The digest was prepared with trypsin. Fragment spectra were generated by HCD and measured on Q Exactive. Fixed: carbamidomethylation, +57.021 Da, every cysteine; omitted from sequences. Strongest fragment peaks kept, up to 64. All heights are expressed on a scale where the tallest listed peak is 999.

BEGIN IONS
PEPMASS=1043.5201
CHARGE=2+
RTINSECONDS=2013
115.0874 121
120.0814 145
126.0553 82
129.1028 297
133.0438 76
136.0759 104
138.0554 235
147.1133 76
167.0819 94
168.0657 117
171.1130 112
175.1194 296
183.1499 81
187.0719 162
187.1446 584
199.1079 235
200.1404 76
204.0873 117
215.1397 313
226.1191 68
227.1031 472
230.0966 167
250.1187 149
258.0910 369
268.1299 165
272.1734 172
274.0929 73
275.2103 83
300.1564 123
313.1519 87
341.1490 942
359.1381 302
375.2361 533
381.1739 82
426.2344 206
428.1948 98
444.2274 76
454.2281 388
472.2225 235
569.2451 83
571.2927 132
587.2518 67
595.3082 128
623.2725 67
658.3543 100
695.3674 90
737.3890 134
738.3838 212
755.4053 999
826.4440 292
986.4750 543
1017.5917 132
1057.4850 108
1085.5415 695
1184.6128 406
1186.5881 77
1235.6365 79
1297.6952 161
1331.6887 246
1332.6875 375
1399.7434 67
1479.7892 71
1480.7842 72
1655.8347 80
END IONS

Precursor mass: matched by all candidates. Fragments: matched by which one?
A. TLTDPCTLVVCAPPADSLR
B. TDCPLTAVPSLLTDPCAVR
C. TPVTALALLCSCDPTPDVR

A.

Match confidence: 99%
Fragment ions: 755.4053 y7 | 1085.5415 y10 | 187.1446 a2 | 986.4750 y9 | 375.2361 y3 | 1184.6128 y11 | 215.1397 b2 | 359.1381 internal PCT | 175.1194 y1 | 826.4440 y8 | 472.2225 internal PCTL | 738.3838 y7-17 | 1297.6952 y12 | 737.3890 y7-18 | 571.2927 internal PCTLV | 658.3543 y6 | 428.1948 internal VCAP | 1655.8347 y15 | 133.0438 Imm-C(cam)